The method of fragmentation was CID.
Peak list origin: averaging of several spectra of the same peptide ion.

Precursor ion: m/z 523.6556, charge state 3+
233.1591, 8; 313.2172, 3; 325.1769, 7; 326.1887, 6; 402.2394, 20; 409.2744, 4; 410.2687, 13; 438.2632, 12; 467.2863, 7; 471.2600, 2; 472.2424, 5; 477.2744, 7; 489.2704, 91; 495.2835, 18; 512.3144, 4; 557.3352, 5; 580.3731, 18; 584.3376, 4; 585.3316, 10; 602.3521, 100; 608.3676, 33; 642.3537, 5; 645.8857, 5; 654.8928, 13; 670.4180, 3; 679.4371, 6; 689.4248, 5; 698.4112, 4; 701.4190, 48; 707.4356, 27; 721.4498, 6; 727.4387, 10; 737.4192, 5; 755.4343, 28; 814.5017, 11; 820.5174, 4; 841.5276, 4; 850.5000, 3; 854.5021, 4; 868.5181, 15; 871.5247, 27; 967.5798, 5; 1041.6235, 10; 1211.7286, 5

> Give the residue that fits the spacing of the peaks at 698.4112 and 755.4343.
Delta = 57.0231; match: glycine (G) (residue mass 57.0215).

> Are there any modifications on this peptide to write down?
No, there is none to report.

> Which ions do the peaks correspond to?
ion	m/z
a2	233.1591
PGLG internal	325.1769
y4	402.2394
PGLGL internal	438.2632
y5-H2O	471.2600
y5-NH3	472.2424
y5	489.2704
PGLGLG internal	495.2835
y11-H2O²⁺	512.3144
a6	557.3352
y6-H2O	584.3376
b6	585.3316
y6	602.3521
y14-H2O²⁺	645.8857
y14²⁺	654.8928
a7	670.4180
b7	698.4112
y7	701.4190
a8	727.4387
b8-H2O	737.4192
b8	755.4343
y8	814.5017
b9-H2O	850.5000
y9-NH3	854.5021
b9	868.5181
y9	871.5247
b10	967.5798
y11	1041.6235
y13	1211.7286

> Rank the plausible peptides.
IFPGLGLGLVISGAVR
Match probability: 0.99

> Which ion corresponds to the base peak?
m/z 602.3521: y6, the last 6 residues (ISGAVR), charge 1+.

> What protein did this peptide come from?
NADP-dependent malic enzyme, chloroplastic (MOD1, P16243), residues 540 to 555.

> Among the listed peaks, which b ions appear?
b6, b7, b8, b9 and b10.

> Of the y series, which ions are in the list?
y4, y5, y6, y7, y8, y9, y11, y13 and y14.